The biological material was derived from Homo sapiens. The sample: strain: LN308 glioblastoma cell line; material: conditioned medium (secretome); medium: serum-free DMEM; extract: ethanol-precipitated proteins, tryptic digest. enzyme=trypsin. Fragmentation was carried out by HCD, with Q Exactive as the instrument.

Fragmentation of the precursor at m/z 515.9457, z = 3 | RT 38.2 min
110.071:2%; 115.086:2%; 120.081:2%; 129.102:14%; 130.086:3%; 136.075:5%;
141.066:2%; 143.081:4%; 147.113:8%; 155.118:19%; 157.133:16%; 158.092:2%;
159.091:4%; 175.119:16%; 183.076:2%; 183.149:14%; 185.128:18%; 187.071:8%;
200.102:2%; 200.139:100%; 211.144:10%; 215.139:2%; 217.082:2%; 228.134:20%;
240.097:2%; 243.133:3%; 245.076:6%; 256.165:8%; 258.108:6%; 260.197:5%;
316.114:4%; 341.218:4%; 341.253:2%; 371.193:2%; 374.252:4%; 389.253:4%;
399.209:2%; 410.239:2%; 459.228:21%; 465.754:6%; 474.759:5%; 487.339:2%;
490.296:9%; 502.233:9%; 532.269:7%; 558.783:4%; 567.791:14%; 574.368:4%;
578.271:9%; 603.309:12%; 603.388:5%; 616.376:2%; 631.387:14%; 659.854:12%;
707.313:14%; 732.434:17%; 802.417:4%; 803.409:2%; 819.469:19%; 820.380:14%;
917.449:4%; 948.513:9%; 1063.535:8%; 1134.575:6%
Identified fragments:
AA-CO internal: 115.086
AA internal: 143.081
LA-CO internal: 157.133
y1-NH3: 158.092
y1: 175.119
LA internal: 185.128
AD internal: 187.071
a2: 200.139
ES internal: 217.082
b2: 228.134
DE internal: 245.076
LAA internal: 256.165
AAD internal: 258.108
ADE internal: 316.114
b3: 341.218
LAAD internal: 371.193
y3: 374.252
y8 2+: 410.239
y9-H2O 2+: 465.754
y9 2+: 474.759
y4: 487.339
y10 2+: 532.269
y11-H2O 2+: 558.783
y11 2+: 567.791
y5: 574.368
y12 2+: 603.309
y6: 631.387
y13 2+: 659.854
y7: 732.434
y8: 819.469
y9: 948.513
y10: 1063.535
y11: 1134.575
Assignment: (+57.02)-GILAADESTGSIAKR [medium, 65%]